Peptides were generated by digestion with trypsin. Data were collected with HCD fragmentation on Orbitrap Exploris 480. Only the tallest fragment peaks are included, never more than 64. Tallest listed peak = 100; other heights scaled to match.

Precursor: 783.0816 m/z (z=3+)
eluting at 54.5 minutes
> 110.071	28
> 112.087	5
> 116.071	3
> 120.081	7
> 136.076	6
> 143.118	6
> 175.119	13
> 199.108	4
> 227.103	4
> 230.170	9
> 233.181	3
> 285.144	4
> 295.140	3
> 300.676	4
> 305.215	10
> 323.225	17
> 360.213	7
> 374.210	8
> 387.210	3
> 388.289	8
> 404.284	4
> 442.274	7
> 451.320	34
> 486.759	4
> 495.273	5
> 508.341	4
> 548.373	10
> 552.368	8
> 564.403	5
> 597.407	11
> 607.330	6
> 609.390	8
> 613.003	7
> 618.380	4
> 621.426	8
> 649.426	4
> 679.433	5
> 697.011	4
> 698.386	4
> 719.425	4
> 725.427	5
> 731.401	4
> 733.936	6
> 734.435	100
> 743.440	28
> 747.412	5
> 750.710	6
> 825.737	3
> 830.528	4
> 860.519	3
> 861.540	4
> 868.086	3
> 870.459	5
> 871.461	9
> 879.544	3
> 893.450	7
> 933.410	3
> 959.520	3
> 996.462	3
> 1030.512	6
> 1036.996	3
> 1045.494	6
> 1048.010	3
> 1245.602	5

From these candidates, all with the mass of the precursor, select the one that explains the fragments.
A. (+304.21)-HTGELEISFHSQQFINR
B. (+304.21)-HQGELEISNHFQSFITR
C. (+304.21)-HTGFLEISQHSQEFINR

C, peptide (+304.21)-HTGFLEISQHSQEFINR.

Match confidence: probable, 90%
Identified fragments:
| m/z | ion |
|---|---|
| 175.12 | y1 |
| 893.45 | y7 |
| 1030.51 | y8 |
| 1245.60 | y10 |
| 442.27 | b1 |
| 300.68 | b3(2+) |
| 747.41 | b4 |
| 374.21 | b4(2+) |
| 495.27 | b6(2+) |
| 110.07 | Imm-H |
| 112.09 | Imm-R-NH3 |
| 120.08 | Imm-F |
| 305.22 | cleaved tag |